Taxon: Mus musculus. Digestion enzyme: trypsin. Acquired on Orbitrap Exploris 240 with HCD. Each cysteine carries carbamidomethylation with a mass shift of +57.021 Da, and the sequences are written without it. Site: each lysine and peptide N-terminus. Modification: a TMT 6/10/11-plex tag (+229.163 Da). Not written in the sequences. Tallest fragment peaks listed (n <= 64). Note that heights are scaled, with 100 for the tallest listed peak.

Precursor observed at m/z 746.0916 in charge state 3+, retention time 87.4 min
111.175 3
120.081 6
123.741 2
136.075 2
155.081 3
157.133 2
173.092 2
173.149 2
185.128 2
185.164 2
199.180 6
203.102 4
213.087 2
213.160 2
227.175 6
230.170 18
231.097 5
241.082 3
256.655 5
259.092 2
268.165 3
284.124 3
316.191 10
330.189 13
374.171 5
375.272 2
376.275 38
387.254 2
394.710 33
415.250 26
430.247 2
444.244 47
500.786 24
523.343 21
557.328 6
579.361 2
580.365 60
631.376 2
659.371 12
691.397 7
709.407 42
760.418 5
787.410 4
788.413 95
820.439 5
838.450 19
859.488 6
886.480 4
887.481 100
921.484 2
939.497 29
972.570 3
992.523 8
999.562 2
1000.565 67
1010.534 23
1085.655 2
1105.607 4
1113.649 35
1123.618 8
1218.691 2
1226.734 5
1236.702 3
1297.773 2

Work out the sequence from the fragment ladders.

The precursor's neutral mass is 2235.253 Da, given m/z 746.0916 and charge 3+.

y series (read from the C-terminus; start 19.018, water plus a proton):
y1 376.275: +357.257 = K(+229.16)
y2 523.343: +147.068 = F
y3 580.365: +57.022 = G
y4 709.407: +129.042 = E
y5 838.450: +129.043 = E
y6 939.497: +101.047 = T
y7 1010.534: +71.037 = A
y8 1123.618: +113.084 = L/I
y9 1236.702: +113.084 = L/I
The gap from the last y ion to the whole peptide (MH+) is 999.56, which corresponds to an unassigned stretch

b ions, from the N-terminus, starting at a proton (1.007):
b2 415.250: +414.243 = maybe A + N, or G + Q, after taking off the terminal +229.16; order not shown
b4 659.371: +244.121 = maybe F + P, or L/I + M; order not shown
b5 788.413: +129.042 = E
b6 887.481: +99.068 = V
b7 1000.565: +113.084 = L/I
b8 1113.649: +113.084 = L/I
b9 1226.734: +113.085 = L/I
b10 1297.773: +71.039 = A

Putting the steps together: [gap 414.243][gap 244.121]EVLLLATEEGFK. This is not a full sequence. Read L as L or I.

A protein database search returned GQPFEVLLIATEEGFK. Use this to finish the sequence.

414.243: (tmt)-GQ, 414.243 by calculation
244.121: PF, 244.121 by calculation
Total: 2235.256 Da calculated, 2235.253 Da from the precursor.

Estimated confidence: 0.99
Assignments:
| m/z | ion |
|---|---|
| 887.48 | b6 |
| 788.41 | b5 |
| 1000.57 | b7 |
| 580.37 | y3 |
| 709.41 | y4 |
| 376.28 | y1 |
| 1113.65 | b8 |
| 939.50 | y6 |
| 415.25 | b2 |
| 1010.53 | y7 |
| 523.34 | y2 |
| 838.45 | y5 |
| 230.17 | tag ion |
| 659.37 | b4 |
| 992.52 | y7-18 |
| 1123.62 | y8 |
| 691.40 | y4-18 |
| 199.18 | internal LL-28 |
| 859.49 | a6 |
| 227.18 | internal LL |
| 120.08 | imm. F |
| 820.44 | y5-18 |
| 374.17 | internal PFE |
| 1226.73 | b9 |
| 231.10 | internal TE |
| 760.42 | a5 |
| 203.10 | internal TE-28 |
| 1105.61 | y8-18 |
| 972.57 | a7 |
| 155.08 | internal AT-18 |
| 1236.70 | y9 |
| 241.08 | internal EE-18 |
| 921.48 | y6-18 |
| 173.09 | internal AT |
| 387.25 | a2 |
| 213.09 | internal TE-18 |
| 185.13 | internal IA |
| 259.09 | internal EE |
| 213.16 | internal VL |
| 1085.66 | a8 |
| 1297.77 | b10 |
| 185.16 | internal VL-28 |
| 631.38 | a4 |
| 157.13 | internal IA-28 |
| 1218.69 | y9-18 |